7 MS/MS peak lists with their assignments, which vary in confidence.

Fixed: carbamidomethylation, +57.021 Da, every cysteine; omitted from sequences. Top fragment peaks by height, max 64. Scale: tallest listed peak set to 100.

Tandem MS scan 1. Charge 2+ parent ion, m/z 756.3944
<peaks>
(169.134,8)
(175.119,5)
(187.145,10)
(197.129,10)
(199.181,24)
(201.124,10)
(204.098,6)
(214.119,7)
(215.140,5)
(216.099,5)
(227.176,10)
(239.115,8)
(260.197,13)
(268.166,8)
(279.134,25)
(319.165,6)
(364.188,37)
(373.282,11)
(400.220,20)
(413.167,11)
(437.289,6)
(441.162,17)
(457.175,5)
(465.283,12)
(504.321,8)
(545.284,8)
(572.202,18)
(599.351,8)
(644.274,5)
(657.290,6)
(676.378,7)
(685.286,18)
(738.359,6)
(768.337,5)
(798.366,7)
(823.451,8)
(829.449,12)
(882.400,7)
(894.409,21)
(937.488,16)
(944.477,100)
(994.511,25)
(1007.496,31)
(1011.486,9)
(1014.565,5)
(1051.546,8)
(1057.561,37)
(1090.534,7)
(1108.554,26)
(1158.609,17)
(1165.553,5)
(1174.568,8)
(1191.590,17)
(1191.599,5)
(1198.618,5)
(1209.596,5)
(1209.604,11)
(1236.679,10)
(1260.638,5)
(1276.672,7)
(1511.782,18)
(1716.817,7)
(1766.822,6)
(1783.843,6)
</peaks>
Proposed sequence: VNVFTGEVDVIYR selected as M+1
ID confidence: 0.25
Alternatives: VN[Deamidated]VFTGEVDVIYR [0.15]
The 1 Da shift has two readings: isotope or deamidation.
Precursor neutral mass: 1510.774 Da (M+1 peak)
Assigned peaks for the first candidate:
<peaks>
(169.134,8) (unknown)
(175.119,5) (y1)
(187.145,10) (unknown)
(197.129,10) (unknown)
(199.181,24) (unknown)
(201.124,10) (unknown)
(204.098,6) (unknown)
(214.119,7) (b2)
(215.140,5) (unknown)
(216.099,5) (unknown)
(227.176,10) (unknown)
(239.115,8) (unknown)
(260.197,13) (unknown)
(268.166,8) (unknown)
(279.134,25) (unknown)
(319.165,6) (unknown)
(364.188,37) (unknown)
(373.282,11) (unknown)
(400.220,20) (unknown)
(413.167,11) (unknown)
(437.289,6) (unknown)
(441.162,17) (unknown)
(457.175,5) (unknown)
(465.283,12) (unknown)
(504.321,8) (unknown)
(545.284,8) (unknown)
(572.202,18) (unknown)
(599.351,8) (unknown)
(644.274,5) (unknown)
(657.290,6) (unknown)
(676.378,7) (unknown)
(685.286,18) (unknown)
(738.359,6) (unknown)
(768.337,5) (unknown)
(798.366,7) (unknown)
(823.451,8) (unknown)
(829.449,12) (unknown)
(882.400,7) (unknown)
(894.409,21) (unknown)
(937.488,16) (unknown)
(944.477,100) (unknown)
(994.511,25) (unknown)
(1007.496,31) (unknown)
(1011.486,9) (unknown)
(1014.565,5) (unknown)
(1051.546,8) (y9)
(1057.561,37) (unknown)
(1090.534,7) (unknown)
(1108.554,26) (unknown)
(1158.609,17) (unknown)
(1165.553,5) (unknown)
(1174.568,8) (unknown)
(1191.590,17) (unknown)
(1191.599,5) (unknown)
(1198.618,5) (y10)
(1209.596,5) (unknown)
(1209.604,11) (unknown)
(1236.679,10) (unknown)
(1260.638,5) (unknown)
(1276.672,7) (unknown)
(1511.782,18) (unknown)
(1716.817,7) (unknown)
(1766.822,6) (unknown)
(1783.843,6) (unknown)
</peaks>

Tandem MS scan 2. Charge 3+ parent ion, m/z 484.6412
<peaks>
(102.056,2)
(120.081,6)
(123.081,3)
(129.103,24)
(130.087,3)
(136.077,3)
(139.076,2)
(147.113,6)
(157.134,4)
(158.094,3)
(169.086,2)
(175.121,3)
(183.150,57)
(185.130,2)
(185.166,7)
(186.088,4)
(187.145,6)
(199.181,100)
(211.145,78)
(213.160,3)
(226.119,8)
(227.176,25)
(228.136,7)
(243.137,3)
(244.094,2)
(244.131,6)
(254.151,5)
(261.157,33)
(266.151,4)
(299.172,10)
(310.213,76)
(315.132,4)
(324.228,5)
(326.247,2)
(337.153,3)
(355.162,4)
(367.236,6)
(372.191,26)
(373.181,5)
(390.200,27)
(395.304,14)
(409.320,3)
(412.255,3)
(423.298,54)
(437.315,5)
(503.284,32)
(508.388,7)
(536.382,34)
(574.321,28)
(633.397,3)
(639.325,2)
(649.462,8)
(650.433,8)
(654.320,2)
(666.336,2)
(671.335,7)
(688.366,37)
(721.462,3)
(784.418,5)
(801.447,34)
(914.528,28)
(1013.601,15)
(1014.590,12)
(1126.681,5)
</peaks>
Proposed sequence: LIPLVILNALENK selected as M+2
ID confidence: 0.50
Alternatives: LIPLVILNAIENK selected as M+2 [0.50]
Leucine and isoleucine cannot be told apart here.
Precursor neutral mass: 1450.902 Da (M+2 peak)
Assigned peaks for the first candidate:
<peaks>
(102.056,2) (immonium E)
(120.081,6) (unknown)
(123.081,3) (unknown)
(129.103,24) (y1-H2O)
(130.087,3) (y1-NH3)
(136.077,3) (unknown)
(139.076,2) (unknown)
(147.113,6) (y1)
(157.134,4) (int(AL-CO))
(158.094,3) (int(NA-CO))
(169.086,2) (unknown)
(175.121,3) (unknown)
(183.150,57) (int(IP-CO))
(185.130,2) (int(AL))
(185.166,7) (int(LV-CO))
(186.088,4) (int(NA))
(187.145,6) (unknown)
(199.181,100) (a2)
(211.145,78) (int(IP))
(213.160,3) (int(LV))
(226.119,8) (unknown)
(227.176,25) (b2)
(228.136,7) (int(LN))
(243.137,3) (y4-H2O++)
(244.094,2) (int(EN))
(244.131,6) (y2-NH3)
(254.151,5) (unknown)
(261.157,33) (y2)
(266.151,4) (unknown)
(299.172,10) (int(LNA))
(310.213,76) (int(PLV))
(315.132,4) (unknown)
(324.228,5) (b3)
(326.247,2) (int(LVI))
(337.153,3) (unknown)
(355.162,4) (unknown)
(367.236,6) (unknown)
(372.191,26) (y3-H2O)
(373.181,5) (unknown)
(390.200,27) (y3)
(395.304,14) (unknown)
(409.320,3) (a4)
(412.255,3) (int(ILNA))
(423.298,54) (int(IPLV))
(437.315,5) (b4)
(503.284,32) (y4)
(508.388,7) (a5)
(536.382,34) (b5)
(574.321,28) (y5)
(633.397,3) (unknown)
(639.325,2) (unknown)
(649.462,8) (b6)
(650.433,8) (unknown)
(654.320,2) (unknown)
(666.336,2) (unknown)
(671.335,7) (y6-NH3)
(688.366,37) (y6)
(721.462,3) (unknown)
(784.418,5) (y7-NH3)
(801.447,34) (y7)
(914.528,28) (y8)
(1013.601,15) (y9)
(1014.590,12) (unknown)
(1126.681,5) (y10)
</peaks>

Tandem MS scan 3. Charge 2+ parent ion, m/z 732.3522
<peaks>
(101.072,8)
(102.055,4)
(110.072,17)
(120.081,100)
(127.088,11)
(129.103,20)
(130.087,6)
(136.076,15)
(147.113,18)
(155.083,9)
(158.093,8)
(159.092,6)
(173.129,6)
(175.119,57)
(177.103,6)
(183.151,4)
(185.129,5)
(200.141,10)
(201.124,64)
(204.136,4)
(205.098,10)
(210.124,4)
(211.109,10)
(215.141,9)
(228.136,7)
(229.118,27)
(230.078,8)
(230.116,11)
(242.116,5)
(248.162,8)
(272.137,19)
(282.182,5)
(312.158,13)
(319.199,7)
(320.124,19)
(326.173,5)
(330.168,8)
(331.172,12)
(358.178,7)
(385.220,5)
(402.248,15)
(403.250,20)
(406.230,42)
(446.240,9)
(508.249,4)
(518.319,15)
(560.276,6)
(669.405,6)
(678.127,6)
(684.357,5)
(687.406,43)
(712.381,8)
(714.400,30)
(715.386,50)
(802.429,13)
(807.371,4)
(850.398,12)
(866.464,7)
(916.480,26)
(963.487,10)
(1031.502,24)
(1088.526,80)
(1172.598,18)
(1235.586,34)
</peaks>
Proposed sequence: EVFGDNS[Formyl]PAISATK
ID confidence: 0.90
Alternatives: none
Mods: formylation on S7; Calculated mass: 1462.6940 Da; Share of listed intensity explained: 56%; Backbone bonds with an ion: 10 of 13; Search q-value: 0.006; Precursor neutral mass: 1462.690 Da; Order taken from the database: E1-V2, P8-I10
Assigned peaks:
<peaks>
(101.072,8) (unknown)
(102.055,4) (a1)
(110.072,17) (unknown)
(120.081,100) (immonium F)
(127.088,11) (unknown)
(129.103,20) (y1-H2O)
(130.087,6) (y1-NH3)
(136.076,15) (unknown)
(147.113,18) (y1)
(155.083,9) (unknown)
(158.093,8) (unknown)
(159.092,6) (unknown)
(173.129,6) (unknown)
(175.119,57) (unknown)
(177.103,6) (int(FG-CO))
(183.151,4) (unknown)
(185.129,5) (int(AI))
(200.141,10) (unknown)
(201.124,64) (a2)
(204.136,4) (unknown)
(205.098,10) (int(FG))
(210.124,4) (unknown)
(211.109,10) (b2-H2O)
(215.141,9) (unknown)
(228.136,7) (unknown)
(229.118,27) (b2)
(230.078,8) (int(DN))
(230.116,11) (unknown)
(242.116,5) (unknown)
(248.162,8) (y2)
(272.137,19) (unknown)
(282.182,5) (int(PAI))
(312.158,13) (unknown)
(319.199,7) (y3)
(320.124,19) (int(FGD))
(326.173,5) (unknown)
(330.168,8) (unknown)
(331.172,12) (unknown)
(358.178,7) (b3-H2O)
(385.220,5) (unknown)
(402.248,15) (unknown)
(403.250,20) (unknown)
(406.230,42) (y4)
(446.240,9) (unknown)
(508.249,4) (unknown)
(518.319,15) (unknown)
(560.276,6) (unknown)
(669.405,6) (y7-H2O)
(678.127,6) (unknown)
(684.357,5) (unknown)
(687.406,43) (y7)
(712.381,8) (unknown)
(714.400,30) (unknown)
(715.386,50) (unknown)
(802.429,13) (y8)
(807.371,4) (unknown)
(850.398,12) (unknown)
(866.464,7) (unknown)
(916.480,26) (y9)
(963.487,10) (unknown)
(1031.502,24) (y10)
(1088.526,80) (y11)
(1172.598,18) (unknown)
(1235.586,34) (y12)
</peaks>

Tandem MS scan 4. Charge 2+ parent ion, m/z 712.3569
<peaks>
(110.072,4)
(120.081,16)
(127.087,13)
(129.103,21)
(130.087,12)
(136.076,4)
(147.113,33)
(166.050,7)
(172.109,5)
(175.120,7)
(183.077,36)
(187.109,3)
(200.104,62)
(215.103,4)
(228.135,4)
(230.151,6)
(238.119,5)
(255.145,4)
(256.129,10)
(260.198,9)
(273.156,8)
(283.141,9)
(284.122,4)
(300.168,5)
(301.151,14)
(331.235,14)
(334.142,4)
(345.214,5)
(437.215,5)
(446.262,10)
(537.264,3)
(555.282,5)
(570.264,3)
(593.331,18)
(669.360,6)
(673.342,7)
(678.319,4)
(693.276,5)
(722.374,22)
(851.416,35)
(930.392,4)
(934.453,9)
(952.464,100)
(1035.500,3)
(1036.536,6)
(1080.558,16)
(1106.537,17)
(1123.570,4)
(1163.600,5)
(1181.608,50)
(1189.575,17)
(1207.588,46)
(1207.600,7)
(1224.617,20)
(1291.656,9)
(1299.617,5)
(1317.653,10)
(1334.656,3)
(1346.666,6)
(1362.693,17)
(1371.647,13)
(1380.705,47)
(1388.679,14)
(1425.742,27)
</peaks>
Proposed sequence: AQTK[Carbamyl]TEEFDAIK
ID confidence: 0.90
Alternatives: none
Mods: carbamylation on K4; Calculated mass: 1422.6991 Da; Share of listed intensity explained: 59%; Backbone bonds with an ion: 10 of 11; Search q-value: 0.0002; Precursor neutral mass: 1422.699 Da; Order taken from the database: A1-Q2
Assigned peaks:
<peaks>
(110.072,4) (unknown)
(120.081,16) (immonium F)
(127.087,13) (unknown)
(129.103,21) (y1-H2O)
(130.087,12) (y1-NH3)
(136.076,4) (unknown)
(147.113,33) (y1)
(166.050,7) (unknown)
(172.109,5) (a2)
(175.120,7) (unknown)
(183.077,36) (b2-NH3)
(187.109,3) (unknown)
(200.104,62) (b2)
(215.103,4) (unknown)
(228.135,4) (unknown)
(230.151,6) (unknown)
(238.119,5) (unknown)
(255.145,4) (unknown)
(256.129,10) (unknown)
(260.198,9) (y2)
(273.156,8) (a3)
(283.141,9) (b3-H2O)
(284.122,4) (b3-NH3)
(300.168,5) (unknown)
(301.151,14) (b3)
(331.235,14) (y3)
(334.142,4) (int(FDA))
(345.214,5) (unknown)
(437.215,5) (unknown)
(446.262,10) (y4)
(537.264,3) (unknown)
(555.282,5) (unknown)
(570.264,3) (unknown)
(593.331,18) (y5)
(669.360,6) (unknown)
(673.342,7) (unknown)
(678.319,4) (unknown)
(693.276,5) (unknown)
(722.374,22) (y6)
(851.416,35) (y7)
(930.392,4) (unknown)
(934.453,9) (y8-H2O)
(952.464,100) (y8)
(1035.500,3) (unknown)
(1036.536,6) (unknown)
(1080.558,16) (unknown)
(1106.537,17) (y9-NH3)
(1123.570,4) (y9)
(1163.600,5) (unknown)
(1181.608,50) (unknown)
(1189.575,17) (unknown)
(1207.588,46) (y10-NH3)
(1207.600,7) (unknown)
(1224.617,20) (y10)
(1291.656,9) (unknown)
(1299.617,5) (unknown)
(1317.653,10) (unknown)
(1334.656,3) (y11-H2O)
(1346.666,6) (unknown)
(1362.693,17) (unknown)
(1371.647,13) (unknown)
(1380.705,47) (unknown)
(1388.679,14) (unknown)
(1425.742,27) (unknown)
</peaks>

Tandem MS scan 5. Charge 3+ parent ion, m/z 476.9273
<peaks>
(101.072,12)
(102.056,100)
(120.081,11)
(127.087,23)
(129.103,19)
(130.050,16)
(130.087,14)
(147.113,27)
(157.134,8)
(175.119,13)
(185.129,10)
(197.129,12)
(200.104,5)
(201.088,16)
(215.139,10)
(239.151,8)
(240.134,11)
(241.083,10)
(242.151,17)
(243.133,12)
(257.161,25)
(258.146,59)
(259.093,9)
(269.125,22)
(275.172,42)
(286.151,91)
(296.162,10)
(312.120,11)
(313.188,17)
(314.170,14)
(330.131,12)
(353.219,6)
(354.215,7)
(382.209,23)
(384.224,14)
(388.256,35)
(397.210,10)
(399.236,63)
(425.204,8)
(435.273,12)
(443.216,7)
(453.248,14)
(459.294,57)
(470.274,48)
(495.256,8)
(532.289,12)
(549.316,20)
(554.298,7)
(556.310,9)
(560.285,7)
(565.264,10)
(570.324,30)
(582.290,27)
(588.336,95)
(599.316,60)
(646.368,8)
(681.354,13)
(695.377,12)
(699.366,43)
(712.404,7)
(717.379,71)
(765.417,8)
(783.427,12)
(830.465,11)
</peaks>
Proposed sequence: [Carbamyl]-NKLAELEEALQK
ID confidence: 0.55
Alternatives: NK[Carbamyl]LAELEEALQK [0.30]
These differ only in where the modification sits.
Precursor neutral mass: 1427.760 Da
Assigned peaks for the first candidate:
<peaks>
(101.072,12) (immonium Q)
(102.056,100) (immonium E)
(120.081,11) (unknown)
(127.087,23) (unknown)
(129.103,19) (y1-H2O)
(130.050,16) (unknown)
(130.087,14) (y1-NH3)
(147.113,27) (y1)
(157.134,8) (int(LA-CO))
(175.119,13) (unknown)
(185.129,10) (int(LA))
(197.129,12) (unknown)
(200.104,5) (unknown)
(201.088,16) (int(AE))
(215.139,10) (int(EL-CO))
(239.151,8) (unknown)
(240.134,11) (unknown)
(241.083,10) (int(EE-H2O))
(242.151,17) (int(LQ))
(243.133,12) (int(EL))
(257.161,25) (y2-H2O)
(258.146,59) (y2-NH3)
(259.093,9) (int(EE))
(269.125,22) (b2-NH3)
(275.172,42) (y2)
(286.151,91) (b2)
(296.162,10) (int(LAE-H2O))
(312.120,11) (int(EEA-H2O))
(313.188,17) (int(ALQ))
(314.170,14) (int(LAE))
(330.131,12) (int(EEA))
(353.219,6) (unknown)
(354.215,7) (unknown)
(382.209,23) (b3-NH3)
(384.224,14) (unknown)
(388.256,35) (y3)
(397.210,10) (unknown)
(399.236,63) (b3)
(425.204,8) (unknown)
(435.273,12) (unknown)
(443.216,7) (int(AELE))
(453.248,14) (b4-NH3)
(459.294,57) (y4)
(470.274,48) (b4)
(495.256,8) (unknown)
(532.289,12) (unknown)
(549.316,20) (unknown)
(554.298,7) (unknown)
(556.310,9) (unknown)
(560.285,7) (unknown)
(565.264,10) (unknown)
(570.324,30) (y5-H2O)
(582.290,27) (b5-NH3)
(588.336,95) (y5)
(599.316,60) (b5)
(646.368,8) (unknown)
(681.354,13) (unknown)
(695.377,12) (b6-NH3)
(699.366,43) (y6-H2O)
(712.404,7) (b6)
(717.379,71) (y6)
(765.417,8) (unknown)
(783.427,12) (unknown)
(830.465,11) (y7)
</peaks>

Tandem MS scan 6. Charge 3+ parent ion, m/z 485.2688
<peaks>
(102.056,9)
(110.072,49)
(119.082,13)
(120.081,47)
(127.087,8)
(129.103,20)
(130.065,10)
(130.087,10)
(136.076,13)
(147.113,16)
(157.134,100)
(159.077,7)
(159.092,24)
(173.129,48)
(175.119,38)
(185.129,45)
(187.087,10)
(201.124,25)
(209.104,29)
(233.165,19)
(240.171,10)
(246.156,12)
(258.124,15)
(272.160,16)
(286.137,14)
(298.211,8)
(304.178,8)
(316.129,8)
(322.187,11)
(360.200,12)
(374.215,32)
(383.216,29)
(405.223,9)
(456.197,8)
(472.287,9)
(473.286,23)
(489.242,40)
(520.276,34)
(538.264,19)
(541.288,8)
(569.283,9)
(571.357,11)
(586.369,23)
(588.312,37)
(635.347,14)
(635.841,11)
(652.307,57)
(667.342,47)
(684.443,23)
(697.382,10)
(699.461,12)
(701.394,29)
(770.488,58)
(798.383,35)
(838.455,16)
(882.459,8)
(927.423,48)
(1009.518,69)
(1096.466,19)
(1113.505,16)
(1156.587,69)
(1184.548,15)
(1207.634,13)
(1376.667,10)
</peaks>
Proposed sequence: AILFGGGHLVN[Deamidated]AQR
ID confidence: 0.98
Alternatives: none
Mods: deamidation on N11; Calculated mass: 1452.7837 Da; Share of listed intensity explained: 38%; Backbone bonds with an ion: 9 of 13; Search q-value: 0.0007; Precursor neutral mass: 1452.785 Da; Order taken from the database: A1-I2, A12-Q13
Assigned peaks:
<peaks>
(102.056,9) (unknown)
(110.072,49) (immonium H)
(119.082,13) (unknown)
(120.081,47) (immonium F)
(127.087,8) (unknown)
(129.103,20) (unknown)
(130.065,10) (unknown)
(130.087,10) (unknown)
(136.076,13) (unknown)
(147.113,16) (unknown)
(157.134,100) (a2)
(159.077,7) (unknown)
(159.092,24) (unknown)
(173.129,48) (unknown)
(175.119,38) (y1)
(185.129,45) (b2)
(187.087,10) (unknown)
(201.124,25) (unknown)
(209.104,29) (unknown)
(233.165,19) (unknown)
(240.171,10) (unknown)
(246.156,12) (unknown)
(258.124,15) (unknown)
(272.160,16) (unknown)
(286.137,14) (unknown)
(298.211,8) (b3)
(304.178,8) (unknown)
(316.129,8) (unknown)
(322.187,11) (unknown)
(360.200,12) (unknown)
(374.215,32) (y3)
(383.216,29) (unknown)
(405.223,9) (unknown)
(456.197,8) (unknown)
(472.287,9) (unknown)
(473.286,23) (unknown)
(489.242,40) (y4)
(520.276,34) (unknown)
(538.264,19) (unknown)
(541.288,8) (unknown)
(569.283,9) (unknown)
(571.357,11) (unknown)
(586.369,23) (unknown)
(588.312,37) (y5)
(635.347,14) (unknown)
(635.841,11) (unknown)
(652.307,57) (unknown)
(667.342,47) (unknown)
(684.443,23) (unknown)
(697.382,10) (unknown)
(699.461,12) (unknown)
(701.394,29) (y6)
(770.488,58) (unknown)
(798.383,35) (unknown)
(838.455,16) (y7)
(882.459,8) (unknown)
(927.423,48) (unknown)
(1009.518,69) (y10)
(1096.466,19) (unknown)
(1113.505,16) (unknown)
(1156.587,69) (y11)
(1184.548,15) (unknown)
(1207.634,13) (unknown)
(1376.667,10) (unknown)
</peaks>

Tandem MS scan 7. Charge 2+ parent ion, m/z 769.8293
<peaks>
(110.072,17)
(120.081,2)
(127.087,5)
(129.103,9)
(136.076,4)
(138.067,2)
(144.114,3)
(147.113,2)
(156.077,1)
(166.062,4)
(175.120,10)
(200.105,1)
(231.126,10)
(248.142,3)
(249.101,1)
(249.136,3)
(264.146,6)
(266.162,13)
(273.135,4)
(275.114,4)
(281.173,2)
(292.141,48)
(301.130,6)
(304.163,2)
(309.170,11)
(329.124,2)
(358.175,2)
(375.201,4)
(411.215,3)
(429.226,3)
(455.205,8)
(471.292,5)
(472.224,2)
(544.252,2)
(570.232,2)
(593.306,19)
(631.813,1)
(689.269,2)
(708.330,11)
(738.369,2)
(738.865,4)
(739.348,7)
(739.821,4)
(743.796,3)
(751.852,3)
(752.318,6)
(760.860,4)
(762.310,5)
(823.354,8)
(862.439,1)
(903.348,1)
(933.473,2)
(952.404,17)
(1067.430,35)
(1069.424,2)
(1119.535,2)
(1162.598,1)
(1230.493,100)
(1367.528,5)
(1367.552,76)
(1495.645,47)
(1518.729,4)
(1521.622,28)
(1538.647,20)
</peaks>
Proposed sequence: K[Carbamyl]HYDEDDAFAER
ID confidence: 0.65
Alternatives: [Carbamyl]-KHYDEDDAFAER [0.25]
These differ only in where the modification sits.
Precursor neutral mass: 1537.644 Da
Assigned peaks for the first candidate:
<peaks>
(110.072,17) (immonium H)
(120.081,2) (immonium F)
(127.087,5) (unknown)
(129.103,9) (unknown)
(136.076,4) (immonium Y)
(138.067,2) (unknown)
(144.114,3) (a1)
(147.113,2) (unknown)
(156.077,1) (unknown)
(166.062,4) (unknown)
(175.120,10) (y1)
(200.105,1) (unknown)
(231.126,10) (unknown)
(248.142,3) (unknown)
(249.101,1) (unknown)
(249.136,3) (unknown)
(264.146,6) (unknown)
(266.162,13) (unknown)
(273.135,4) (int(HY-CO))
(275.114,4) (unknown)
(281.173,2) (a2)
(292.141,48) (b2-NH3)
(301.130,6) (int(HY))
(304.163,2) (y2)
(309.170,11) (b2)
(329.124,2) (unknown)
(358.175,2) (y3-NH3)
(375.201,4) (y3)
(411.215,3) (unknown)
(429.226,3) (unknown)
(455.205,8) (b3-NH3)
(471.292,5) (unknown)
(472.224,2) (unknown)
(544.252,2) (unknown)
(570.232,2) (b4-NH3)
(593.306,19) (y5)
(631.813,1) (unknown)
(689.269,2) (unknown)
(708.330,11) (y6)
(738.369,2) (unknown)
(738.865,4) (unknown)
(739.348,7) (unknown)
(739.821,4) (unknown)
(743.796,3) (unknown)
(751.852,3) (unknown)
(752.318,6) (unknown)
(760.860,4) (unknown)
(762.310,5) (unknown)
(823.354,8) (y7)
(862.439,1) (unknown)
(903.348,1) (unknown)
(933.473,2) (unknown)
(952.404,17) (y8)
(1067.430,35) (y9)
(1069.424,2) (unknown)
(1119.535,2) (unknown)
(1162.598,1) (unknown)
(1230.493,100) (y10)
(1367.528,5) (unknown)
(1367.552,76) (y11)
(1495.645,47) (unknown)
(1518.729,4) (unknown)
(1521.622,28) (unknown)
(1538.647,20) (parent)
</peaks>

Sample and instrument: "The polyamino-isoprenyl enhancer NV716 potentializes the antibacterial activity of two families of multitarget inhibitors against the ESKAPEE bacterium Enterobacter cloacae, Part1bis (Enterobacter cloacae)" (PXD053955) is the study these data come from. The specimen is from Enterobacter cloacae. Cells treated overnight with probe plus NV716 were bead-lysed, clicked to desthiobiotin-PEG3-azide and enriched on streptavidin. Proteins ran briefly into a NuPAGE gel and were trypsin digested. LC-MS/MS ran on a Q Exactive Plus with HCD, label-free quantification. Proteins were subjected to digestion with trypsin. Instrument used: Q Exactive Plus. The peak lists were processed by MaxQuant, which moves fragments of known charge to their 1+ m/z.